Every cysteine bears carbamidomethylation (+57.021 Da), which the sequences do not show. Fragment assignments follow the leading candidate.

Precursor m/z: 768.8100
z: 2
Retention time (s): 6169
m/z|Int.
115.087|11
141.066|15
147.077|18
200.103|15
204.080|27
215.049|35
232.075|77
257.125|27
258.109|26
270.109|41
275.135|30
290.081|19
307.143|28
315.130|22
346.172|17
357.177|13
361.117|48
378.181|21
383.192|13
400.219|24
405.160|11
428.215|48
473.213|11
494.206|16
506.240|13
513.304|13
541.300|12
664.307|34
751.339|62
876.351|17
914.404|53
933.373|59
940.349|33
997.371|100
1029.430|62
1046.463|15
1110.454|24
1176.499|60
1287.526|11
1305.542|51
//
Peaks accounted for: y2 (307.143); y3 (378.181); y4 (506.240); y6 (664.307); y7 (751.339); y8 (914.404); y9 (1029.430); y10 (1176.499); y11 (1305.542); b2 (232.075); b3 (361.117); y11-H2O (1287.526); a2 (204.080); internal-QA (200.103); internal-CE (290.081)
Proposed sequence: ACEFDYSGTQACK
P(correct): 99%
Lower-ranked matches: none close
Error: +2.2 ppm
Share of listed intensity explained: 47%
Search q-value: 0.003
Specificity: one end was not made by the enzyme
Residues whose order the peaks leave open: A1-C2, G8-T9, C12-K13

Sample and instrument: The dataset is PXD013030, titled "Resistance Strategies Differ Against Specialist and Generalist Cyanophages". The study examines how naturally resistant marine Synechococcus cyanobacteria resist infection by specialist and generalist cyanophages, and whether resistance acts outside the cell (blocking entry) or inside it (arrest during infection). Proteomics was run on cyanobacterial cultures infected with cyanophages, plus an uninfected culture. The sample: organism: Synechococcus; treatment: cyanophage infection. The proteins underwent trypsin digestion. How were the spectra acquired? On Q Exactive, using HCD.